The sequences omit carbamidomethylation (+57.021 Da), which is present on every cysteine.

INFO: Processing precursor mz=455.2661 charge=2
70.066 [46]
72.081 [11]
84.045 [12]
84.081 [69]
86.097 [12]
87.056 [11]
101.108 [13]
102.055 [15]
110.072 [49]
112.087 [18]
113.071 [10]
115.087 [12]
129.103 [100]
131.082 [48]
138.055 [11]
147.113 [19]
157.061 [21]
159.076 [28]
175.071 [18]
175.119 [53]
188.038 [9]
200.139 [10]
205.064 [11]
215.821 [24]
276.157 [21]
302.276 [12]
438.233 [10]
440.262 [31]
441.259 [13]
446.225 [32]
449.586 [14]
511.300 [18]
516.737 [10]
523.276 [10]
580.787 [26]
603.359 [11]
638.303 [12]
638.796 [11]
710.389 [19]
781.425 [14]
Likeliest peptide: KAAQAPPAR (prob. 0.99)
Matched intensity: 34%; Bond coverage: 5 of 8; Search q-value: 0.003; From protein: Light harvesting complex protein (LHCP5, D8LDI3); Residues: 46-54; Stretches of unproven order: A3-Q4, P6-A8
Assigned peaks: imm. P = 70.066, imm. Q-NH3 = 84.045, imm. K-NH3 = 84.081, a1 = 101.108, imm. R-NH3 = 112.087, y1 = 175.119, b2 = 200.139, y4 = 440.262, y5 = 511.300, y7 = 710.389, y8 = 781.425

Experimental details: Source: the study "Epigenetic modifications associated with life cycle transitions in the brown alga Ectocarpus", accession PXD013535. Sample organism: Ectocarpus siliculosus. Experimental condition: strain: Ec32; material: histones from isolated nuclei; extract: acid-extracted histones, SDS-PAGE gel band, protease digest. Proteolysis was carried out with trypsin. The spectra come from Q Exactive HF-X, and fragmentation was by HCD.